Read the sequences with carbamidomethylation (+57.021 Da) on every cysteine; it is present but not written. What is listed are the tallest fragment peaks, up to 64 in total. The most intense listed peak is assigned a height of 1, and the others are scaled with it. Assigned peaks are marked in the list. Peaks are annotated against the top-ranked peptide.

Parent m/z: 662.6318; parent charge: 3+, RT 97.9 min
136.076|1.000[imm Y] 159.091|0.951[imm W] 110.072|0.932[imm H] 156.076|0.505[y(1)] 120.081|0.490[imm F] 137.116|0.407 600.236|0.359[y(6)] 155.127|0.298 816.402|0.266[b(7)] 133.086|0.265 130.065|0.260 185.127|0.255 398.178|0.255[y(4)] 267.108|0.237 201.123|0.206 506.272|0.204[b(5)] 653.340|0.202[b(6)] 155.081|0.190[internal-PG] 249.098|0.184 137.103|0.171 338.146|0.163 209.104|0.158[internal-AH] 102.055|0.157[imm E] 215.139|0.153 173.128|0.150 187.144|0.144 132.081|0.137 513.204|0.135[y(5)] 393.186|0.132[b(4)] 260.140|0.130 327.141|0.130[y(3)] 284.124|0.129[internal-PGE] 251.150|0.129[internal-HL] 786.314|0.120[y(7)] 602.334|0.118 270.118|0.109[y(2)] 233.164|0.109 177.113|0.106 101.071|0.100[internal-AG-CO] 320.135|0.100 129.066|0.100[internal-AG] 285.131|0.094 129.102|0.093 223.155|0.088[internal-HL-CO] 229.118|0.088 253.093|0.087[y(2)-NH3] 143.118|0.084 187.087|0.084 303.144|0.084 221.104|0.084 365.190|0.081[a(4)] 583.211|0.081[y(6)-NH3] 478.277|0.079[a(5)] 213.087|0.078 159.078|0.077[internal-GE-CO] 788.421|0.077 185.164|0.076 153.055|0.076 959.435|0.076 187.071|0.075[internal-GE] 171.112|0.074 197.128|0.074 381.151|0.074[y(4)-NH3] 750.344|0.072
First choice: SPAHLFYPGETWSDAGNH
Posterior probability: 0.99
Modified residues: none
Calculated mass: 1984.8704 Da
Explained intensity: 61%
Bonds covered: 11 of 17
Protein match: Mucin-5AC (MUC5AC, P98088)
Taxon: Homo sapiens
Measured neutral mass: 1984.874 Da
Residues the ladder does not order: S1-H4, P8-T11

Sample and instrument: Origin (species): Homo sapiens. Fragmentation was done with HCD.